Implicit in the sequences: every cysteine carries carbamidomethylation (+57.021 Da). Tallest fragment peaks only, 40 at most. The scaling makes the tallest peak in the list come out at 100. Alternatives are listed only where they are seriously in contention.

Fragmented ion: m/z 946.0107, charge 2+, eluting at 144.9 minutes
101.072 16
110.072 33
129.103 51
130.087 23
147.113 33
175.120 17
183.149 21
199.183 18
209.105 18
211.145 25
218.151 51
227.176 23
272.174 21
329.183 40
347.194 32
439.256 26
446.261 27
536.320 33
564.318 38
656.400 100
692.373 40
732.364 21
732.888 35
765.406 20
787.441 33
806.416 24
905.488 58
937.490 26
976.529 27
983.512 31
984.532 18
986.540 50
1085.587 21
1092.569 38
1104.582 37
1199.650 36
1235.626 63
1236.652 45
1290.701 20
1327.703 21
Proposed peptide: ILEAHQNVAQMPLVEAK
ID confidence: 99%
Mods: none
Chemical formula: C83H139N23O25S
Theoretical neutral mass: 1890.0033 Da
Matched intensity: 81%
Bonds covered: 13 of 16
From protein: Fermitin family homolog 1 (FERMT1, Q9BQL6)
Organism: Homo sapiens
Precursor neutral mass: 1890.007 Da
Residues whose order the peaks leave open: E3-A4, P12-L13
Annotation: {"immonium Q": 101.072, "immonium H": 110.072, "y1-H2O": 129.103, "y1-NH3": 130.087, "y1": 147.113, "internal-PL-CO": 183.149, "a2": 199.183, "internal-AH": 209.105, "internal-PL": 211.145, "y2": 218.151, "b2": 227.176, "y3-H2O": 329.183, "y3": 347.194, "internal-PLVE": 439.256, "y4": 446.261, "a5": 536.320, "b5": 564.318, "y6": 656.400, "b6": 692.373, "y13^2": 732.888, "y7": 787.441, "b7": 806.416, "b8": 905.488, "parent-NH3^2": 937.490, "b9": 976.529, "y9": 986.540, "b10": 1104.582, "y11": 1199.650, "b11": 1235.626, "y12": 1327.703}

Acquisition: Sampled organism(s): Homo sapiens. Conditions of this sample: material: cell line; strain: PEO1. Proteins were proteolysed with trypsin. Fragmented by HCD.